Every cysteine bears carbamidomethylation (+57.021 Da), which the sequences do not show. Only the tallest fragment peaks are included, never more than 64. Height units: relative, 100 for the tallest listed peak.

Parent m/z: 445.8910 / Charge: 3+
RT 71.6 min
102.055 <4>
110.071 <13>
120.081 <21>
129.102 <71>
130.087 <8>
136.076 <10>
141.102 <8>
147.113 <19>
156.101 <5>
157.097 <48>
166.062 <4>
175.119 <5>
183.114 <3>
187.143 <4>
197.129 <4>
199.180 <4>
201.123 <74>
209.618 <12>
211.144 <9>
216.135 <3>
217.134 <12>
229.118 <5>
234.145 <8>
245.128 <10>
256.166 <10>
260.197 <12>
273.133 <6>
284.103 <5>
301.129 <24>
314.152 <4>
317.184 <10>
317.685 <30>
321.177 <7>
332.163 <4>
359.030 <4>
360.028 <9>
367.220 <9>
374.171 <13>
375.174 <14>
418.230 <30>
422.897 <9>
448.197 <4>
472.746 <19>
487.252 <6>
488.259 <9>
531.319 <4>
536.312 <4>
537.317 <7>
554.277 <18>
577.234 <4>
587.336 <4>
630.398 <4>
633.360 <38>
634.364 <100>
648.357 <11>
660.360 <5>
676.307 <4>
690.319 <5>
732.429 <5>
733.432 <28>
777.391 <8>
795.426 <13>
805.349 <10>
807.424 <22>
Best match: DIYHFELPSSK (secure)
Calculated monoisotopic mass: 1334.6507 Da; Precursor mass error: +0.4 ppm; Backbone bonds with an ion: 9 of 10; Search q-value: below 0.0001; Precursor neutral mass: 1334.651 Da; Order not fixed by the main ion series: D1-I2
Interpreted peaks:
147.113 → y1
234.145 → y2
321.177 → y3
418.230 → y4
209.618 → y4²⁺
660.360 → y6
807.424 → y7
472.746 → y8²⁺
554.277 → y9²⁺
229.118 → b2
676.307 → b5
805.349 → b6
129.102 → y1-H2O
130.087 → y1-NH3
216.135 → y2-H2O
374.171 → b3-H2O
201.123 → a2
448.197 → internal YHF
487.252 → internal FELP
102.055 → immonium E
110.071 → immonium H
120.081 → immonium F
136.076 → immonium Y

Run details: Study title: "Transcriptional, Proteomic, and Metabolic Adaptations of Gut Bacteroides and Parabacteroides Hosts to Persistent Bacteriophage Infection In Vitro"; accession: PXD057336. Proteins were cut into peptides with trypsin. The instrument in this experiment was Orbitrap Exploris 480; ions were fragmented by HCD.